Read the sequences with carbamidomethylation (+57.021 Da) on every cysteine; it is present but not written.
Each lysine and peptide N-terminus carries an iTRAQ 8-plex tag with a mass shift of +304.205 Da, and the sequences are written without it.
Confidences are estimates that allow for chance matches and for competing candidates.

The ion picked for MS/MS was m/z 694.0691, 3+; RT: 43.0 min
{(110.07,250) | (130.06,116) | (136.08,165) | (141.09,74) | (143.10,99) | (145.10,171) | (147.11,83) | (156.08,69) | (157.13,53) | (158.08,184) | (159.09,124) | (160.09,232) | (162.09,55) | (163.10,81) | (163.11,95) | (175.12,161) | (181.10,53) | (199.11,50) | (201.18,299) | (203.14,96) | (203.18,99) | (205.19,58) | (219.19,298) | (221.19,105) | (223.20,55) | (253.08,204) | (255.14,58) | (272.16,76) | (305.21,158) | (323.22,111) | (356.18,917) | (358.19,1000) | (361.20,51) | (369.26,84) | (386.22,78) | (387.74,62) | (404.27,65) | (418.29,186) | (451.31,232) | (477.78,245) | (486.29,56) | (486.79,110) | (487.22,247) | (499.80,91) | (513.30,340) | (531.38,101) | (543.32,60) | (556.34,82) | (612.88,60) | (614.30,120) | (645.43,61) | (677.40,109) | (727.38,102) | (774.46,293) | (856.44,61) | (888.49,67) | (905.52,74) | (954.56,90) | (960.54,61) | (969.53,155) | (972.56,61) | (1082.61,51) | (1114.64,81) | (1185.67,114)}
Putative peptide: KCTILELPNMPR
Match probability: 0.90
Lower-ranked matches: nothing close
Modifications: only the fixed ones; Theoretical neutral mass: 2079.1794 Da; Cleavages seen: 7 of 11; Protein: Lamin-B receptor of TUDOR domain-containing protein (C7M84_001898, A0A3R7QHT8); Taxon: Penaeus vannamei
Peaks accounted for:
{(110.07,250) none | (130.06,116) none | (136.08,165) none | (141.09,74) none | (143.10,99) none | (145.10,171) none | (147.11,83) none | (156.08,69) none | (157.13,53) none | (158.08,184) none | (159.09,124) none | (160.09,232) none | (162.09,55) none | (163.10,81) none | (163.11,95) none | (175.12,161) y1 | (181.10,53) none | (199.11,50) none | (201.18,299) none | (203.14,96) none | (203.18,99) none | (205.19,58) none | (219.19,298) none | (221.19,105) none | (223.20,55) none | (253.08,204) none | (255.14,58) y2-NH3 | (272.16,76) none | (305.21,158) none | (323.22,111) none | (356.18,917) none | (358.19,1000) none | (361.20,51) none | (369.26,84) b1(2+) | (386.22,78) none | (387.74,62) none | (404.27,65) none | (418.29,186) none | (451.31,232) none | (477.78,245) none | (486.29,56) none | (486.79,110) none | (487.22,247) none | (499.80,91) b3(2+) | (513.30,340) none | (531.38,101) none | (543.32,60) none | (556.34,82) b4(2+) | (612.88,60) b5(2+) | (614.30,120) y5 | (645.43,61) none | (677.40,109) b6(2+) | (727.38,102) y6 | (774.46,293) none | (856.44,61) y7 | (888.49,67) none | (905.52,74) none | (954.56,90) none | (960.54,61) none | (969.53,155) y8 | (972.56,61) none | (1082.61,51) y9 | (1114.64,81) none | (1185.67,114) none}

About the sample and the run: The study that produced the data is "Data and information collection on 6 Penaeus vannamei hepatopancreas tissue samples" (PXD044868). The sample was taken from Penaeus vannamei. Shrimp (Penaeus vannamei) were injected with dsRNA against interferon regulatory factor (PvIRF) or control EGFP dsRNA, then infected with white spot syndrome virus 12 h later. Hepatopancreas was collected 12 h after infection, pooled into three subgroups per group, and profiled by iTRAQ quantitative proteomics. Sample details: material: hepatopancreas; treatment: white spot syndrome virus infection; time: 12 h post infection. The protease here was trypsin. Data were collected on Q Exactive HF.